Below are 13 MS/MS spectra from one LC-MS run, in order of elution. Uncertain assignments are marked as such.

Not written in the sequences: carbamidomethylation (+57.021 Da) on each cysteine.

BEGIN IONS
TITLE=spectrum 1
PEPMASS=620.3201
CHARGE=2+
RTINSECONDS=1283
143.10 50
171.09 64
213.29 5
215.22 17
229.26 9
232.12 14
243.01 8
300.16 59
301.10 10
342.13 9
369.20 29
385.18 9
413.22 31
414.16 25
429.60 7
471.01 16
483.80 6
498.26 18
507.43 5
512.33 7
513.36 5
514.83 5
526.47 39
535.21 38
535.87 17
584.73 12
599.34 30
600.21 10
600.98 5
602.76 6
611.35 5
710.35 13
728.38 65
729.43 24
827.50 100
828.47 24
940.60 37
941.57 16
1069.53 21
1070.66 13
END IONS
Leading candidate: AVEIVETEHGR (99%)
Intensity explained: 84%
Bond coverage: 9 of 10
Fragment assignments:
ion	m/z
y2 +GR	232.12
y3 +H	369.20
y4 +E	498.26
y5 +T	599.34
y6 +E	728.38
y7 +V	827.50
y8 +I	940.60
y8^2	471.01
y9 +E	1069.53
y9^2	535.21
y10^2 +V	584.73
b2 +AV	171.09
b3 +E	300.16
b4 +I	413.22
b5 +V	512.33
y6-H2O	710.35
y9-H2O^2	526.47
a2	143.10
a4	385.18
p-H2O^2	611.35
y5 M+1	600.21
y6 M+1	729.43
y7 M+1	828.47
y8 M+1	941.57
y9 M+1	1070.66

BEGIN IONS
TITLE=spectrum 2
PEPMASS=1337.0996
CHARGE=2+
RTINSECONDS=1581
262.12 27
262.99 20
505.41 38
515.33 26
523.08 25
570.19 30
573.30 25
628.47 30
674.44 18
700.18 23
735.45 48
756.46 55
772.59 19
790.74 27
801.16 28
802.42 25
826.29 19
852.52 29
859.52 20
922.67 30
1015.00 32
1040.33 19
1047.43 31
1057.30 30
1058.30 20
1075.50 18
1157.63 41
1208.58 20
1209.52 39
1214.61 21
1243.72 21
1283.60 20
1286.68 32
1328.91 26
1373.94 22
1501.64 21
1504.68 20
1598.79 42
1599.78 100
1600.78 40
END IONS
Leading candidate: AGEMGGGSGNTGVPGASPAAEGNKNQDSR (90%)
Intensity explained: 28%
Bond coverage: 8 of 28
Fragment assignments:
ion	m/z
y2 +SR	262.12
y4 +QD	505.41
y9	1047.43
y12 +PAA	1286.68
y13 +S	1373.94
y15 +GA	1501.64
y16 +P	1598.79
y26^2	1208.58
b13	1075.50
b10-NH3	801.16
b16-NH3	1283.60
y22^2 or b13-H2O	1057.30

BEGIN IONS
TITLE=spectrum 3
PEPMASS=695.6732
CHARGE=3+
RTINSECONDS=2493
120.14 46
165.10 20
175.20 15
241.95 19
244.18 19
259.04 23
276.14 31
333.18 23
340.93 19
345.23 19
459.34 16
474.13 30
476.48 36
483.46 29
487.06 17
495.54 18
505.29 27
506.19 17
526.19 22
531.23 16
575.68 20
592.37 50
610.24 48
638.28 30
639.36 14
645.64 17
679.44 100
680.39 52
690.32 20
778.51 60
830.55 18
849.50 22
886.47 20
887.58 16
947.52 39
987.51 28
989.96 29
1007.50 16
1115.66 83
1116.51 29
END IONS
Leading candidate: IHGSNEPETIGTAVSSGCIR (90%)
Intensity explained: 37%
Bond coverage: 9 of 19
Fragment assignments:
ion	m/z
y1 +R	175.20
y4 +GCI	505.29
y5 +S	592.37
y6 +S	679.44
y7 +V	778.51
y8 +A	849.50
y10 +GT	1007.50
b6	638.28
b9^2 +PET	483.46
y10-H2O^2	495.54
b6 M+1	639.36
y6 M+1	680.39

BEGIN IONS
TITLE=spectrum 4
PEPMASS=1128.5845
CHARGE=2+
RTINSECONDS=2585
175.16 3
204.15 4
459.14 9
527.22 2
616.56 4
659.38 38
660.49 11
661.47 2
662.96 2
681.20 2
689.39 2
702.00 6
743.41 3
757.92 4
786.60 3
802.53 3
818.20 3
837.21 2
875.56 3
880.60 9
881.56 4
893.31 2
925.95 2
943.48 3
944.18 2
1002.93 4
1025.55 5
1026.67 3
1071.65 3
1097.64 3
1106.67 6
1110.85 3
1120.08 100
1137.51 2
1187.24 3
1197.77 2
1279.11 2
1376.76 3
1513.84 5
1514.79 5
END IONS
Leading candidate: QIERTDLSQPAVGSAQAESIR (90%)
Intensity explained: 7%
Bond coverage: 4 of 20
Fragment assignments:
ion	m/z
y1 +R	175.16
y15	1513.84
b4	527.22
b6 +TD	743.41
b8 +LS	943.48
y15 M+1	1514.79

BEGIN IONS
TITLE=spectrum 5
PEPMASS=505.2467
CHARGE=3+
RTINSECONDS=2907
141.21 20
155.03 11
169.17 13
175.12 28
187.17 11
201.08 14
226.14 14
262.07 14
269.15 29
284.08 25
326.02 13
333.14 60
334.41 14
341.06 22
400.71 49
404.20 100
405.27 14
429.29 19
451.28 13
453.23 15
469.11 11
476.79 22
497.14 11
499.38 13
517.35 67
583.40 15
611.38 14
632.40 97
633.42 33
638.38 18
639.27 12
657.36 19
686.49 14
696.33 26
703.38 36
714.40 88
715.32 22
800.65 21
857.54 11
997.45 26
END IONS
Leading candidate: MHGMSLGPADLAASR (99%)
Intensity explained: 72%
Bond coverage: 11 of 14
Fragment assignments:
ion	m/z
y1 +R	175.12
y2 +S	262.07
y3 +A	333.14
y4 +A	404.20
y5 +L	517.35
y6 +D	632.40
y7 +A	703.38
y8^2 +P	400.71
y9 +G	857.54
y9^2	429.29
b2 +MH	269.15
b3 +G	326.02
b6 +MSL	657.36
b7 +G	714.40
b10 +PAD	997.45
y10-H2O^2	476.79
b7-H2O	696.33
y4 M+1	405.27
y6 M+1	633.42
b7 M+1	715.32

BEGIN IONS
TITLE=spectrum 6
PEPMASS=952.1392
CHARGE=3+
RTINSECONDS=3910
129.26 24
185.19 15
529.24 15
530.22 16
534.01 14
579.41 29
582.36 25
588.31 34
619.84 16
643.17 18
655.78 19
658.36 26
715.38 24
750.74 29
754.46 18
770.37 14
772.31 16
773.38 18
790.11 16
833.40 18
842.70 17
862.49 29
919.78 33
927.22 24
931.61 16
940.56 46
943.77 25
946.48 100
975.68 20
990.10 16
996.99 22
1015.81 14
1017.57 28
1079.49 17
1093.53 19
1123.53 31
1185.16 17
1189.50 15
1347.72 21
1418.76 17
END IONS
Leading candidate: RSGLDEGFIKGFEAGTGDSASGQVEALR (90%)
Intensity explained: 50%
Bond coverage: 9 of 27
Fragment assignments:
ion	m/z
y10	1017.57
y12 +GD	1189.50
y14 +GT	1347.72
y15 +A	1418.76
y19^2	940.56
y20^2 +I	996.99
b5	529.24
b6 +E	658.36
b8 +GF	862.49
b9 +I	975.68
b16^2	833.40
b18^2 +GD	919.78
b24^3	790.11
y19-H2O^2	931.61
b7 or y6	715.38
b14^2 or y7-H2O	754.46
p-H2O^3	946.48

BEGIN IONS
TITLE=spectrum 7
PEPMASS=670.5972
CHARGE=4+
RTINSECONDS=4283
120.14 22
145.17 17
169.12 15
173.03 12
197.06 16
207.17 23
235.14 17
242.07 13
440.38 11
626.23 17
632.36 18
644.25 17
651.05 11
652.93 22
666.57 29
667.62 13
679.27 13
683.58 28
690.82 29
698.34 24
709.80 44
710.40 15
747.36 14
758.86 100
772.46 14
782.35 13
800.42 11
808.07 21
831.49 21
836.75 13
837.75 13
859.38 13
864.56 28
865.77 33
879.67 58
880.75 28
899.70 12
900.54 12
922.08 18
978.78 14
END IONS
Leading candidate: ATSFFGNGCVAHVPFAHPVGPLLQR (90%)
Intensity explained: 43%
Bond coverage: 7 of 24
Fragment assignments:
ion	m/z
y6	683.58
y8 +PV	879.67
y8^2	440.38
y19^3	690.82
y20^3 +G	709.80
y21^3 +F	758.86
y23^3 +SF	836.75
b2 +AT	173.03
b8	782.35
a2	145.17
immonium F	120.14
y8 M+1	880.75

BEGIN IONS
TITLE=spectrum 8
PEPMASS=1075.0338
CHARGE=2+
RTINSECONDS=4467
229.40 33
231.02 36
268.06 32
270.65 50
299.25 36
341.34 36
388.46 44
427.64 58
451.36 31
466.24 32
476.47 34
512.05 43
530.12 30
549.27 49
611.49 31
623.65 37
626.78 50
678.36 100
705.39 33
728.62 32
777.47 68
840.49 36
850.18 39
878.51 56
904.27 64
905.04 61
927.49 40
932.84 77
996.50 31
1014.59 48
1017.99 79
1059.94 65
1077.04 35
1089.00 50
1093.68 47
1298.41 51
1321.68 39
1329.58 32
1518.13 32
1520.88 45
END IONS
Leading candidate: AAAGSDGVLDVTTLTVESDTAR (90%)
Intensity explained: 17%
Bond coverage: 5 of 21
Fragment assignments:
ion	m/z
y5	549.27
y6 +E	678.36
y7 +V	777.47
y8 +T	878.51
y14	1520.88

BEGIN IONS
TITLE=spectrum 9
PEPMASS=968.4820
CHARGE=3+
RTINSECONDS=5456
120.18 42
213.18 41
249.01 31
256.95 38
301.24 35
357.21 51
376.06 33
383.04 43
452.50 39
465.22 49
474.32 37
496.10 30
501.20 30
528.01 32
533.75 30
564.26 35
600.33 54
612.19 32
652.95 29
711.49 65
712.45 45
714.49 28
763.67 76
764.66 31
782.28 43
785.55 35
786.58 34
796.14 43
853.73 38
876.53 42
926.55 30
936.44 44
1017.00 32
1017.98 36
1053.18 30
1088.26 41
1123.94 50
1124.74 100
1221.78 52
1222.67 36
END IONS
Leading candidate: IHQLTGIPSAFAPDYAPEEMFEIAQK (60%) or something else (40%)
Fragment assignments:
ion	m/z
y9	1124.74
y10 +P	1221.78
b7	763.67
immonium F	120.18
b7 M+1	764.66
y10 M+1	1222.67

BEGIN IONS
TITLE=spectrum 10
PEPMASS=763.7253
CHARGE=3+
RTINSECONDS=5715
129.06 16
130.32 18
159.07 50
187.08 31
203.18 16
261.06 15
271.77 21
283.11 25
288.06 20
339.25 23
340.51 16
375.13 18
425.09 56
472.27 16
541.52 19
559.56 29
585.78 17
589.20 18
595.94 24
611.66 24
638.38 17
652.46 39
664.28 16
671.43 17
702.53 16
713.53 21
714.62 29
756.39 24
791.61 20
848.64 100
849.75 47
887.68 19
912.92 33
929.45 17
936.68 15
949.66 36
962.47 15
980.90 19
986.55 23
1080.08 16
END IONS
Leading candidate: VGDINGMLGEPAWTPIQYVTK (90%)
Intensity explained: 38%
Bond coverage: 4 of 20
Fragment assignments:
ion	m/z
y5	638.38
y7 +PI	848.64
y7^2	425.09
y8 +T	949.66
y11^2 +PAW	652.46
b10	986.55
a2 or y1-H2O	129.06
immonium W	159.07
y7 M+1	849.75

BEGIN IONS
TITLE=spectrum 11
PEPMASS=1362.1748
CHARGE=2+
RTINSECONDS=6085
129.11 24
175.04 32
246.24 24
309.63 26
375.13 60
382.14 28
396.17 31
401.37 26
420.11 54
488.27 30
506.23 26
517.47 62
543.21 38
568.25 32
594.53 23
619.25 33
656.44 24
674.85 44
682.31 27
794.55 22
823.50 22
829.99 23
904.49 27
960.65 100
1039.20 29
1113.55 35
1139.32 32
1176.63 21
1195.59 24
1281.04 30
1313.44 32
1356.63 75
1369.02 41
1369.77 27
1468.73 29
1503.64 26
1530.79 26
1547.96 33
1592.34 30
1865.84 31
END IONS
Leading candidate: GGATCLSVLTDTPSFQGAPDFLIEAR (90%)
Intensity explained: 31%
Bond coverage: 7 of 25
Fragment assignments:
ion	m/z
y1 +R	175.04
y2 +A	246.24
y3 +E	375.13
y4 +I	488.27
y14	1547.96
y19^2	1039.20
y21^2 +LS	1139.32
b12	1176.63
y14-NH3	1530.79
a7	619.25
y8 or b10	960.65

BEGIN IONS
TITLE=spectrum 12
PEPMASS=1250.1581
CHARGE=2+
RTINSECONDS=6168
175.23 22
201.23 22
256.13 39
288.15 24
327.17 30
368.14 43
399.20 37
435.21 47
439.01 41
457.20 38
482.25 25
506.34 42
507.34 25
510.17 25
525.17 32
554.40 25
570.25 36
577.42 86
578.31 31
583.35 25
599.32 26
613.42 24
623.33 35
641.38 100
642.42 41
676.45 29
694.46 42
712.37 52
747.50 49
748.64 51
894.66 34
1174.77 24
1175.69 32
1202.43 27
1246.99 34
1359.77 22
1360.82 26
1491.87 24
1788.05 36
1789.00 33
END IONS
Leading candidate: AALAEGGAAPTVMNAANEIAVAAFIR (99%)
Intensity explained: 61%
Bond coverage: 14 of 25
Fragment assignments:
ion	m/z
y1 +R	175.23
y2 +I	288.15
y3 +F	435.21
y4 +A	506.34
y5 +A	577.42
y6 +V	676.45
y7 +A	747.50
y11	1174.77
y13 +NA	1359.77
y17	1788.05
y17^2	894.66
b3 +AAL	256.13
b4 +A	327.17
b7 +EGG	570.25
b8 +A	641.38
b9 +A	712.37
b8-H2O	623.33
b9-H2O	694.46
a8	613.42
y5 M+1	578.31
b8 M+1	642.42
y17 M+1	1789.00

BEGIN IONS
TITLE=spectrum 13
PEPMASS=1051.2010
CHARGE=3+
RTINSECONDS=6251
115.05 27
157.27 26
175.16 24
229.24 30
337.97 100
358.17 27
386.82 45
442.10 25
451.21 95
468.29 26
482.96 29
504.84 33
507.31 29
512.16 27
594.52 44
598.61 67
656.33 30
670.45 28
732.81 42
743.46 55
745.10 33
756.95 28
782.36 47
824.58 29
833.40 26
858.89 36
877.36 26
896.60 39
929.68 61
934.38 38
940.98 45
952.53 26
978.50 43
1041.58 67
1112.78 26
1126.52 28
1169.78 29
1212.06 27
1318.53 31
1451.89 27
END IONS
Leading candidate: AILAKPDWLFLDESTAALDEETEAAIYR (90%)
Intensity explained: 31%
Bond coverage: 9 of 27
Fragment assignments:
ion	m/z
y1 +R	175.16
y2 +Y	337.97
y3 +I	451.21
y8	952.53
y13	1451.89
b6	594.52
b9^2 +DWL	504.84
b13^2	756.95
b18^2	978.50
a2 or y1-H2O	157.27
b8-H2O or b16-H2O^2	877.36

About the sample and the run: The analysed material came from Methylorubrum extorquens PA1. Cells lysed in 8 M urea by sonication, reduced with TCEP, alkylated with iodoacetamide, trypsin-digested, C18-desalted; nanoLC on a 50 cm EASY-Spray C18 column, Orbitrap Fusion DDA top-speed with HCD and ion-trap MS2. Sample details: strain: PA1; material: bacterial cells. Digestion: trypsin. Acquisition details: instrument Orbitrap Fusion, fragmentation HCD. Expect fragment mass errors of up to 0.5 m/z.